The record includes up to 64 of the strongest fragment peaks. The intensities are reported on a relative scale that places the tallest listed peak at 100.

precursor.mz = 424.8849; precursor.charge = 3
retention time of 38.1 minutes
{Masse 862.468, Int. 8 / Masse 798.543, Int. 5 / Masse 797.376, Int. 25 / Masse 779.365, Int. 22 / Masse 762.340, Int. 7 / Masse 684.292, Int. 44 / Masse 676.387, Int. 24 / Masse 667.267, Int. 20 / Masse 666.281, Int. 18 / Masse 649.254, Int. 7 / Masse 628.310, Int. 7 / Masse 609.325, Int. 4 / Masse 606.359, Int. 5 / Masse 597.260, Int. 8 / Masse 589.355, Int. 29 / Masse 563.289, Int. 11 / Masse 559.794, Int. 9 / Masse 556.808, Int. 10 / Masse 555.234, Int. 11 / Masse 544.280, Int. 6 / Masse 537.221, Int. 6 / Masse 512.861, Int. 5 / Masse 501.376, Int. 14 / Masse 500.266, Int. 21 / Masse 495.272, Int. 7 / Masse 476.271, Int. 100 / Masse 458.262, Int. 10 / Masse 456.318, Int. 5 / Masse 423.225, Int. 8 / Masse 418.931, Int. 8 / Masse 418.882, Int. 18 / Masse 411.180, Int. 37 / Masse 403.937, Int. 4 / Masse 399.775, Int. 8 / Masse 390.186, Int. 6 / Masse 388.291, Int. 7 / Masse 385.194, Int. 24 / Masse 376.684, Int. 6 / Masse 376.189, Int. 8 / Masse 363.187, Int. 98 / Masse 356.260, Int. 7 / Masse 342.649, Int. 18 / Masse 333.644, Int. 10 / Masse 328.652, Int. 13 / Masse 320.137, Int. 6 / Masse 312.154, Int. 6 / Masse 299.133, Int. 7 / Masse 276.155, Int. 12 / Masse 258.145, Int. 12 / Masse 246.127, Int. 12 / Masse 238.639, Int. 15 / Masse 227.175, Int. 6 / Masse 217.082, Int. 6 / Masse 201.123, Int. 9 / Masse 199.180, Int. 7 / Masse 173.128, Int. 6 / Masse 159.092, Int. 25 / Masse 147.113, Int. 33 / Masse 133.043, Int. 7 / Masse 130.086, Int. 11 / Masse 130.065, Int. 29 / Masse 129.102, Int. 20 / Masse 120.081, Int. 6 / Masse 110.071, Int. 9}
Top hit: C[Carbamidomethyl]LHWSLLSEK
Confidence: 99%
Close rivals: none
Monoisotopic mass: 1271.6332 Da
Precursor mass error: -0.3 ppm
Matched intensity: 73%
Cleavages seen: 9 of 9
Observed mass: 1271.633 Da
Residues the ladder does not order: none
Fragment ions:
{Masse 862.468, Int. 8 y7 / Masse 798.543, Int. 5 unassigned / Masse 797.376, Int. 25 b6 / Masse 779.365, Int. 22 b6-H2O / Masse 762.340, Int. 7 unassigned / Masse 684.292, Int. 44 b5 / Masse 676.387, Int. 24 y6 / Masse 667.267, Int. 20 unassigned / Masse 666.281, Int. 18 b5-H2O / Masse 649.254, Int. 7 unassigned / Masse 628.310, Int. 7 unassigned / Masse 609.325, Int. 4 unassigned / Masse 606.359, Int. 5 unassigned / Masse 597.260, Int. 8 b4 / Masse 589.355, Int. 29 y5 / Masse 563.289, Int. 11 unassigned / Masse 559.794, Int. 9 unassigned / Masse 556.808, Int. 10 y9²⁺ / Masse 555.234, Int. 11 unassigned / Masse 544.280, Int. 6 unassigned / Masse 537.221, Int. 6 unassigned / Masse 512.861, Int. 5 unassigned / Masse 501.376, Int. 14 unassigned / Masse 500.266, Int. 21 y8²⁺ / Masse 495.272, Int. 7 unassigned / Masse 476.271, Int. 100 y4 / Masse 458.262, Int. 10 y4-H2O / Masse 456.318, Int. 5 unassigned / Masse 423.225, Int. 8 y7-NH3²⁺ / Masse 418.931, Int. 8 unassigned / Masse 418.882, Int. 18 parent-H2O³⁺ / Masse 411.180, Int. 37 b3 / Masse 403.937, Int. 4 unassigned / Masse 399.775, Int. 8 unassigned / Masse 390.186, Int. 6 b6-H2O²⁺ / Masse 388.291, Int. 7 unassigned / Masse 385.194, Int. 24 unassigned / Masse 376.684, Int. 6 unassigned / Masse 376.189, Int. 8 unassigned / Masse 363.187, Int. 98 y3 / Masse 356.260, Int. 7 unassigned / Masse 342.649, Int. 18 b5²⁺ / Masse 333.644, Int. 10 b5-H2O²⁺ / Masse 328.652, Int. 13 unassigned / Masse 320.137, Int. 6 unassigned / Masse 312.154, Int. 6 unassigned / Masse 299.133, Int. 7 b4²⁺ / Masse 276.155, Int. 12 y2 / Masse 258.145, Int. 12 y2-H2O / Masse 246.127, Int. 12 a2 / Masse 238.639, Int. 15 y4²⁺ / Masse 227.175, Int. 6 LL internal / Masse 217.082, Int. 6 SE internal / Masse 201.123, Int. 9 SL internal / Masse 199.180, Int. 7 LL-CO internal / Masse 173.128, Int. 6 SL-CO internal / Masse 159.092, Int. 25 imm W / Masse 147.113, Int. 33 y1 / Masse 133.043, Int. 7 a1 / Masse 130.086, Int. 11 y1-NH3 / Masse 130.065, Int. 29 unassigned / Masse 129.102, Int. 20 y1-H2O / Masse 120.081, Int. 6 unassigned / Masse 110.071, Int. 9 imm H}

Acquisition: Conditions of this sample: run type: standard. Frag. method: HCD. The sample consists of synthetic peptides.